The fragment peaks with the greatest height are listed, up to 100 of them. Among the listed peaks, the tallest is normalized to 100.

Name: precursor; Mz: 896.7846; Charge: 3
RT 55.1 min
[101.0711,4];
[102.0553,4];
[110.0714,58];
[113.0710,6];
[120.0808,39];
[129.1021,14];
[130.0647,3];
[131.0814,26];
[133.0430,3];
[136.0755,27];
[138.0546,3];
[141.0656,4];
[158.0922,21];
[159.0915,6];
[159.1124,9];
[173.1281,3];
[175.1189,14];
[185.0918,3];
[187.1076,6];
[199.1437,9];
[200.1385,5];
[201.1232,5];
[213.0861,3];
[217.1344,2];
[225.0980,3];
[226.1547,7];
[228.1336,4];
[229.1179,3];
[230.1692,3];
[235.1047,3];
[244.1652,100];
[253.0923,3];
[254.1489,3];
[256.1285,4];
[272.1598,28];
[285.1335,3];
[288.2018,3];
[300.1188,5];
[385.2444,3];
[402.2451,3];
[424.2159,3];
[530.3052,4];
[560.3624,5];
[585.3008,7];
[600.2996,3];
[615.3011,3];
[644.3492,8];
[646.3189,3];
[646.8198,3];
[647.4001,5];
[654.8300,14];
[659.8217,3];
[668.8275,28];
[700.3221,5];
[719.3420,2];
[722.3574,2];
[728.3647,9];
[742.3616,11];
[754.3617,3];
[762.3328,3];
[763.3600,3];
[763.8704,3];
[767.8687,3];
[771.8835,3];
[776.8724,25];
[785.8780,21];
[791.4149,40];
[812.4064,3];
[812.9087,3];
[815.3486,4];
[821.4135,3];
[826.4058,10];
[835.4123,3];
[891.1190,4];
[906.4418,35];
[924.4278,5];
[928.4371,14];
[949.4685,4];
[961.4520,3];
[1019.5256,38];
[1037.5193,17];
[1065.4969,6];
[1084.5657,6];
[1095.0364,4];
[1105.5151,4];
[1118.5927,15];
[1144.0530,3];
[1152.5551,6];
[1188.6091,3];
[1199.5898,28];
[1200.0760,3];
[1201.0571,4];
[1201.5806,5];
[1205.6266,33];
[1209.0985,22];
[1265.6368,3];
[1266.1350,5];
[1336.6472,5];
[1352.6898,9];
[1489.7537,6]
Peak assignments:
- 175.12: y1
- 288.20: y2
- 402.25: y3
- 530.31: y4
- 644.35: y5
- 791.41: y6
- 906.44: y7
- 1019.53: y8
- 1118.59: y9
- 1205.63: y10
- 1352.69: y11
- 1489.75: y12
- 1037.52: y17++
- 1095.04: y18++
- 1152.56: y19++
- 1209.10: y20++
- 1265.64: y21++
- 272.16: b2
- 385.24: b3
- 615.30: b5
- 1084.57: b9
- 1199.59: b10
- 600.30: b10++
- 1336.65: b11
- 668.83: b11++
- 742.36: b12++
- 785.88: b13++
- 835.41: b14++
- 949.47: b16++
- 1144.05: b19++
- 158.09: y1-NH3
- 1188.61: y10-NH3
- 254.15: b2-H2O
- 659.82: b11-H2O++
- 776.87: b13-H2O++
- 826.41: b14-H2O++
- 131.08: a1
- 244.17: a2
- 159.11: int(SV-CO)
- 187.11: int(SV)
- 200.14: int(NI-CO)
- 201.12: int(LD-CO)
- 225.10: int(DH-CO)
- 228.13: int(NI)
- 229.12: int(LD)
- 253.09: int(DH)
- 285.13: int(HF)
- 101.07: imm. Q
- 102.06: imm. E
- 110.07: imm. H
- 120.08: imm. F
- 1266.14: y21++ M+1
Suggested sequence: (+57.02)-TILDDLRAEDHFSVIDFNQNIR
Assignment confidence: 70%
Other candidates: another sequence or form, 30%
Measured neutral mass: 2687.332 Da

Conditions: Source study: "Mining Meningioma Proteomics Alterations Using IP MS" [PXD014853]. The biological source of the sample is Homo sapiens. Recorded for this sample: material: brain tumor tissue lysate; treatment: immunoprecipitation with anti-ANXA2 antibody; extract: ANXA2 immunoprecipitate, SDS-PAGE separated. Cleavage enzyme: trypsin. MS2 spectra: HCD, acquired on Q Exactive.